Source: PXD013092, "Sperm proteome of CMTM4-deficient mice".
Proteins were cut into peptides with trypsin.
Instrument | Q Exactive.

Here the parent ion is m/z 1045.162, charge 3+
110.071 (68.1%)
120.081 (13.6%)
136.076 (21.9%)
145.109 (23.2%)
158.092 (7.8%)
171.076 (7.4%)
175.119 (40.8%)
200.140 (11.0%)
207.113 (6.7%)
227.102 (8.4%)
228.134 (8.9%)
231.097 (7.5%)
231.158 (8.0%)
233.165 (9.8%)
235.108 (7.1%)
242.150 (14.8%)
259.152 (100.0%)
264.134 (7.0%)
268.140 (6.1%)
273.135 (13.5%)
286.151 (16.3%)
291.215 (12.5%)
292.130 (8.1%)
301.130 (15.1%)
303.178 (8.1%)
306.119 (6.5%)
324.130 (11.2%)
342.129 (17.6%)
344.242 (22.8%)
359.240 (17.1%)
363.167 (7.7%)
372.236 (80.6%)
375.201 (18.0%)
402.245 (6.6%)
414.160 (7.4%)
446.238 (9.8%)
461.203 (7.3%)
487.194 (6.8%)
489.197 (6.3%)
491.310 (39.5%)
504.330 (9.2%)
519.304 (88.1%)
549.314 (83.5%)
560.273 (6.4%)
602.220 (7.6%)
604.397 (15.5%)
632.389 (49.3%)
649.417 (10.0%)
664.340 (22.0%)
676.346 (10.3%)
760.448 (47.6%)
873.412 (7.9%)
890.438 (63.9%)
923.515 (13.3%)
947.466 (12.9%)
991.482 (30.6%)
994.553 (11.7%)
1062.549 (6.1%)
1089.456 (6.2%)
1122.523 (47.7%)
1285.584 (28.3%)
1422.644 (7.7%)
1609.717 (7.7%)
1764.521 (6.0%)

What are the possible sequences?
[+144.1021]-NIFLQYASTEVDGEHYMTPEDFVQR (0.99)

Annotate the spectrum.
mz,ion
259.152,b1
519.304,b3
549.314,y4
372.236,b2
110.071,Imm-H
890.438,y7
632.389,b4
1122.523,y9
760.448,b5
175.119,y1
491.310,a3
991.482,y8
1285.584,y10
145.109,tag ion
344.242,a2
664.340,y5
136.076,Imm-Y
375.201,internal-FVQ
342.129,internal-PED
286.151,y2-NH3
604.397,a4
301.130,internal-HY
242.150,internal-LQ
120.081,Imm-F
273.135,internal-HY-CO
923.515,b6
994.553,b7
324.130,internal-GEH
200.140,internal-VQ-CO
228.134,internal-VQ
227.102,internal-PE
292.130,internal-QY
303.178,y2
231.158,a1
873.412,y7-NH3
158.092,y1-NH3
1422.644,y11
363.167,internal-QYA
231.097,internal-TE
235.108,internal-YA
264.134,internal-QY-CO
487.194,internal-GEHY
207.113,internal-YA-CO
402.245,y3
306.119,internal-GEH-H2O
489.197,internal-PEDF

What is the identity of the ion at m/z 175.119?
m/z 175.119 = y1; the last residue (R), charge 1+.

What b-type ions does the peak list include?
b1, b2, b3, b4, b5, b6 and b7.

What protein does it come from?
Electrogenic aspartate/glutamate antiporter SLC25A12, mitochondrial (Slc25a12, Q8BH59), residues 18 to 42.

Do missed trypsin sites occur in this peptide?
It has none.